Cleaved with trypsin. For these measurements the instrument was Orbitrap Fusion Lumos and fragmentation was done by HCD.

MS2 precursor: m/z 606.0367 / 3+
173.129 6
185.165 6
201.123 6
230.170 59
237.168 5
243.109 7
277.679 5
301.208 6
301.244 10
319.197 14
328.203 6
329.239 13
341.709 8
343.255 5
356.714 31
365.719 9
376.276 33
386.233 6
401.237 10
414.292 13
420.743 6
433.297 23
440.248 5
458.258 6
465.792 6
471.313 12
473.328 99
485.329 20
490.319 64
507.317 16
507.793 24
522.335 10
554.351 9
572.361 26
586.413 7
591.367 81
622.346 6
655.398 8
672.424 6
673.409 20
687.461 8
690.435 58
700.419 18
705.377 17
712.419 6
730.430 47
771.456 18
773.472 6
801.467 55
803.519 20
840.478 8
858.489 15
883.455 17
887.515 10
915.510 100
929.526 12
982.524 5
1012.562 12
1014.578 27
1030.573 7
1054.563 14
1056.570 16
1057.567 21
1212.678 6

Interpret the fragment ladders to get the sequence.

Precursor: m/z 606.0367; charge: 3+; neutral mass: 1815.088 Da.

y ions read from the C-terminal end; the starting point is water plus a proton (19.018):
y1 376.276: +357.258 = K(+229.16)
y2 473.328: +97.052 = P
y3 586.413: +113.085 = L/I
y4 687.461: +101.048 = T
Last y -> MH+ (whole peptide): 1128.63 = a gap, not read here

For the b series, read from the N-terminus and start from a proton (1.007):
b1 343.255: +342.248 = L/I with the terminal +229.16
b2 471.313: +128.058 = Q
b3 572.361: +101.048 = T
b4 700.419: +128.058 = Q
b5 771.456: +71.037 = A
b6 858.489: +87.033 = S
b7 929.526: +71.037 = A
b8 1030.573: +101.047 = T

Joining the ladders at b 1030.573 and y 687.461: 99.07 = V

Peptide matched to the spectrum: [TMT6plex]-LQTQASATVTIPK[TMT6plex], computed mass 1815.087 Da. These steps cannot tell L from I.

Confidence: 99%
Ion assignments: whole tag = 230.170, y2²⁺ = 237.168, b1 = 343.255, y1 = 376.276, b2 = 471.313, y2 = 473.328, b3-H2O = 554.351, b3 = 572.361, y3 = 586.413, a4 = 672.424, y4 = 687.461, b4 = 700.419, b5 = 771.456, b6-H2O = 840.478, b6 = 858.489, b7 = 929.526, b8-H2O = 1012.562, b8 = 1030.573, b10-H2O = 1212.678